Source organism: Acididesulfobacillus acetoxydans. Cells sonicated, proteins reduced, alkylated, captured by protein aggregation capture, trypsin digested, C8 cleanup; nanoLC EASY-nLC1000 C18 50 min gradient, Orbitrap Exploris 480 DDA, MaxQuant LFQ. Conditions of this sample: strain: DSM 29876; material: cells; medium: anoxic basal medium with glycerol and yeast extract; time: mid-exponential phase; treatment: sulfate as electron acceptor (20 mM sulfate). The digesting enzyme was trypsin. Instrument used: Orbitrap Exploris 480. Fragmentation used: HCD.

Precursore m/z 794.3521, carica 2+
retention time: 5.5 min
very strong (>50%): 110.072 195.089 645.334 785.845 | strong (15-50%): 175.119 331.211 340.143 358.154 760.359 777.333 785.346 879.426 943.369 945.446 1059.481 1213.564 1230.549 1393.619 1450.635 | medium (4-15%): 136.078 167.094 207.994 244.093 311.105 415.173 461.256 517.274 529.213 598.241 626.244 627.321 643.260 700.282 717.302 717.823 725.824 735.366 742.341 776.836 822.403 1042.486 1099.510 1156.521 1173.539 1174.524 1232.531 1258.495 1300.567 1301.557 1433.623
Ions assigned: y(1) +R at 175.119, y(3) +GV at 331.211, y(5) +GE at 517.274, y(6) +Q at 645.334, y(7) +D at 760.359, y(9) +GQ at 945.446, y(10) +N at 1059.481, y(11) +N at 1173.539, y(12) +G at 1230.549, y(13) +Y at 1393.619, y(14) +G at 1450.635, y(14)^2 at 725.824, b(2) +HG at 195.089, b(3) +Y at 358.154, b(4) +G at 415.173, b(5) +N at 529.213, b(6) +N at 643.260, b(7) +G at 700.282, b(9) +QD at 943.369, y(6)-H2O at 627.321, y(7)-H2O at 742.341, y(14)-NH3 at 1433.623, y(14)-NH3^2 at 717.302, b(3)-H2O at 340.143, a(2) at 167.094, precursor-H2O^2 at 785.346, precursor-NH3^2 at 785.845, internal QD at 244.093, imm(H) at 110.072, imm(Y) at 136.078
Top hit: HGYGNNGQDQGEGVR, probability 99%
Mods: none; Molecular formula: C63H94N24O25; Intensity explained: 80%; Bonds covered: 12 of 14; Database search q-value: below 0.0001; Taxon: Acididesulfobacillus acetoxydans